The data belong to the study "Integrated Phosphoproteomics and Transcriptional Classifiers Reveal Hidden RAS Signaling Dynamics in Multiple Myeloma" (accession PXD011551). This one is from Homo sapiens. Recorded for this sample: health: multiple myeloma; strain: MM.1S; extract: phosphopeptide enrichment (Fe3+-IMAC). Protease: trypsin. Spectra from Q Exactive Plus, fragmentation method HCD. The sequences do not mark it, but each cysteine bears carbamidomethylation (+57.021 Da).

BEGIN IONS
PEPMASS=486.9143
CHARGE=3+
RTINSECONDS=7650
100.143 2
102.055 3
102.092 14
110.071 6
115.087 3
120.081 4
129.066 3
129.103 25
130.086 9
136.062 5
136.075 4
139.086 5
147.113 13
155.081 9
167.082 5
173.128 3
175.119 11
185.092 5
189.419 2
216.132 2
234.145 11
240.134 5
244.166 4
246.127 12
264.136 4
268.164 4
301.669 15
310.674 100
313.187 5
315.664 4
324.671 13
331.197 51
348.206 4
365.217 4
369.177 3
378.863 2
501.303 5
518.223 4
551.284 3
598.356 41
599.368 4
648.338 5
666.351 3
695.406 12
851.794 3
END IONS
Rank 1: EKELS[Phospho]PPPGLPSK
Est. probability: 0.99
Theoretical neutral mass: 1457.7167 Da
Intensity explained: 45%
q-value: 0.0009
Taxon: Homo sapiens
Neutral mass: 1457.721 Da
Peak labels: 102.06 (a(1)); 129.10 (y(1)-18); 130.09 (y(1)-17); 147.11 (y(1)); 185.09 (b(3)-18^2); 216.13 (y(2)-18); 234.15 (y(2)); 240.13 (b(2)-18); 268.16 (int. PGL); 313.19 (y(3)-18); 331.20 (y(3)); 348.21 (y(7)^2); 365.22 (int. PPGL); 369.18 (b(3)-18); 501.30 (y(5)); 598.36 (y(6)); 666.35 (b(6)-98); 695.41 (y(7))